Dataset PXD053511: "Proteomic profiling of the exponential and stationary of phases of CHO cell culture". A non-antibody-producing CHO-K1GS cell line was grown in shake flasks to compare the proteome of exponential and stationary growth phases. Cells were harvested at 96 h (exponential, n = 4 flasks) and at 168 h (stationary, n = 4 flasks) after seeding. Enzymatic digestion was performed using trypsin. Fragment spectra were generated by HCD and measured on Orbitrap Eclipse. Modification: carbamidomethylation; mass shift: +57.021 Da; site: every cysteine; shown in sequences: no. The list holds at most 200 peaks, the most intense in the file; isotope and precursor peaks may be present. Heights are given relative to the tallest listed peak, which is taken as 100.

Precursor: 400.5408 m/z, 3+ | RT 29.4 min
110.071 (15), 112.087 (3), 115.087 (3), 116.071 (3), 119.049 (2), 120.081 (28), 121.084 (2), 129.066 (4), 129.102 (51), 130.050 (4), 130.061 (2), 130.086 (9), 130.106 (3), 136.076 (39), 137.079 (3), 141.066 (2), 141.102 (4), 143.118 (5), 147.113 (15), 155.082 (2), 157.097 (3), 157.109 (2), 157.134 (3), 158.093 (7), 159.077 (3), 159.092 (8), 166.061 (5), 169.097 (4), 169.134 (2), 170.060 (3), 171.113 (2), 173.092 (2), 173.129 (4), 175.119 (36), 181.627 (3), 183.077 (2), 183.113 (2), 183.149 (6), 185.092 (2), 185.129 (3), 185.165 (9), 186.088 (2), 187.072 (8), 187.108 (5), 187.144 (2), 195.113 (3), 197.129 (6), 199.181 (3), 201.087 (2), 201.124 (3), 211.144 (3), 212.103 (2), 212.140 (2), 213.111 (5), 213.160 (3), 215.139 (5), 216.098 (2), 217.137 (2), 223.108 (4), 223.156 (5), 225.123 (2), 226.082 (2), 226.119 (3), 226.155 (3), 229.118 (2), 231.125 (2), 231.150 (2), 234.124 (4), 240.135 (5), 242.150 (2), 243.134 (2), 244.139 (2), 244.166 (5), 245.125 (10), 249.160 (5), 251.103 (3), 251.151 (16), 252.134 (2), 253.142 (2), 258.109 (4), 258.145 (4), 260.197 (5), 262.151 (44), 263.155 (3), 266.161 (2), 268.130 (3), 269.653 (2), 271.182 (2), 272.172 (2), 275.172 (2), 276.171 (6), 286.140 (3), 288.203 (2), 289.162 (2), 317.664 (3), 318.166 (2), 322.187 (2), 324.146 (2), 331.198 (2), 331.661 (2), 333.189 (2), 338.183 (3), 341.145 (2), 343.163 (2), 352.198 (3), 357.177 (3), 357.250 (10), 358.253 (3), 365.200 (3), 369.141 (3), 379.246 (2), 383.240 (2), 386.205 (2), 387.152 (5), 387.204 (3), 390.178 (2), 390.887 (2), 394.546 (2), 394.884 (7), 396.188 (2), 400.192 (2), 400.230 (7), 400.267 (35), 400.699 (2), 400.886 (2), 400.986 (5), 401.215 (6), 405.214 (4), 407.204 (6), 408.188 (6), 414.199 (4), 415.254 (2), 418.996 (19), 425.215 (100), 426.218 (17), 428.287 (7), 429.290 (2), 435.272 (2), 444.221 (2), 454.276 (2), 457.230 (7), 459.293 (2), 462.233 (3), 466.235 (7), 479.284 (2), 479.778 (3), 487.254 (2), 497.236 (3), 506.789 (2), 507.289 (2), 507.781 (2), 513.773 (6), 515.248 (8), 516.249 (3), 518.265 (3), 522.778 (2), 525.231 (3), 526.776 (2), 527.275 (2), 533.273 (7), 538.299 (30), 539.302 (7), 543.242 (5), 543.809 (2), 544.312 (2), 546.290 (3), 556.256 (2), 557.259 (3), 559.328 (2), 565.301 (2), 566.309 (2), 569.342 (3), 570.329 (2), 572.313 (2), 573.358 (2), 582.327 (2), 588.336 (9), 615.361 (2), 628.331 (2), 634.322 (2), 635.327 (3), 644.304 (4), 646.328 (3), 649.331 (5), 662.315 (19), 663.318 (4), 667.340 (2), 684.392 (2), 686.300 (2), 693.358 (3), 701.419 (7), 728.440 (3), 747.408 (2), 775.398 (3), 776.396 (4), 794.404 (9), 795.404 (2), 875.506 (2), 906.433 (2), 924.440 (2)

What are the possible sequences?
{"FKEAGELYSR": "98%"}

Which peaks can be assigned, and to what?
y3 at 425.215 | y2 at 262.151 | immonium Y at 136.076 | y1 at 175.119 | y4 at 538.299 | immonium F at 120.081 | b6 at 662.315 | y3 13C at 426.218 | y2-NH3 at 245.125 | internal GE at 187.072 | b5 at 533.273 | y1-NH3 at 158.093 | y4 13C at 539.302 | y3-H2O at 407.204 | y3-NH3 at 408.188 | b2 at 276.171 | y3++ at 213.111 | internal EAGE at 387.152 | internal KE-H2O at 240.135 | internal EL-CO at 215.139 | y5-H2O at 649.331 | internal AG at 129.066 | internal KE at 258.145 | b6 13C at 663.318 | internal YS-CO at 223.108 | b3 at 405.214 | internal EAG at 258.109 | b6-H2O at 644.304 | internal YS at 251.103 | b3-H2O at 387.204 | y2 13C at 263.155 | b7 at 775.398 | immonium Y 13C at 137.079 | y9-NH3++ at 518.265 | internal GE-CO at 159.077 | immonium R-NH3 at 112.087 | b6++ at 331.661 | internal KEAG at 386.205 | y4++ at 269.653 | internal EA-CO at 173.092 | internal EA at 201.087 | immonium F 13C at 121.084 | internal EL at 243.134 | internal EA-H2O at 183.077 | a6 at 634.322 | y5 at 667.340 | y1-H2O at 157.109 | y8 at 924.440 | y2-H2O at 244.139 | a7 at 747.408 | y8-H2O at 906.433 | y9++ 13C at 527.275 | internal EL-H2O at 225.123 | y9++ at 526.776
Probably co-isolated: HLALMPHPER [z=3] - b2 at 251.151 | b3 at 322.187 | y3 at 401.215 | b4 at 435.272 | b5 at 566.309 | y5 at 635.327